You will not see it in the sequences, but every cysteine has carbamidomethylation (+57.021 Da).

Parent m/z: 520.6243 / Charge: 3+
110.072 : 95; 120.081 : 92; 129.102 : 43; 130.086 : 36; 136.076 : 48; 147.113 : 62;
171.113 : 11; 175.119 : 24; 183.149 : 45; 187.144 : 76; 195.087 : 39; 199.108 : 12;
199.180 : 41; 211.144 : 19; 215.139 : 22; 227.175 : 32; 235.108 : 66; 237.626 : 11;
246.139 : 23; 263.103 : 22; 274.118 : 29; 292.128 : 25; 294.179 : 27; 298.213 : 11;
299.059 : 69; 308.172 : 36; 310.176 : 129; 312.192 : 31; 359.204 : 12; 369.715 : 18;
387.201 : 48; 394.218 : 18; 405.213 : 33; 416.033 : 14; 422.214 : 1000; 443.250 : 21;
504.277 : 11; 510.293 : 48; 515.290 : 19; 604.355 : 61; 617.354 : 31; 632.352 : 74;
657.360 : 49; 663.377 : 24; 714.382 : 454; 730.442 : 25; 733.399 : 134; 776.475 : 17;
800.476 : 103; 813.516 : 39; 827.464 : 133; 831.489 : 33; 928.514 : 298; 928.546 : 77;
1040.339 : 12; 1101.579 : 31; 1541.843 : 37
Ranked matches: {"HGINPLTIGFSIYK": 0.99}
Modified residues: none
Chemical formula: C74H114N18O19
Calculated mass: 1558.8508 Da
Precursor mass error: +0.2 ppm
Backbone bonds with an ion: 10 of 13
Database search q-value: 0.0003
From protein: Uncharacterized protein (NEMVEDRAFT_v1g243450, A7S7W7)
Position in protein: 397-410
Identified fragments:
110.072  immonium H
120.081  immonium F
129.102  y1-H2O
130.086  y1-NH3
136.076  immonium Y
147.113  y1
171.113  internal GI
183.149  internal PL-CO
187.144  internal LT-CO
195.087  b2
211.144  internal PL
215.139  internal LT
235.108  internal FS
274.118  internal GFS-H2O
292.128  internal GFS
294.179  internal PLT-H2O
308.172  b3
310.176  y2
312.192  internal PLT
394.218  a4
405.213  internal IGFS
422.214  b4
443.250  b9-H2O²⁺
510.293  y4
604.355  a6
632.352  b6
657.360  y5
714.382  y6
733.399  b7
827.464  y7
928.514  y8

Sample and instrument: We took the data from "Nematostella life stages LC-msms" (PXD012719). The sample material stems from Nematostella vectensis. Protease used: trypsin. The instrument used was Q Exactive. Note that fragments of known charge are reported as if singly charged.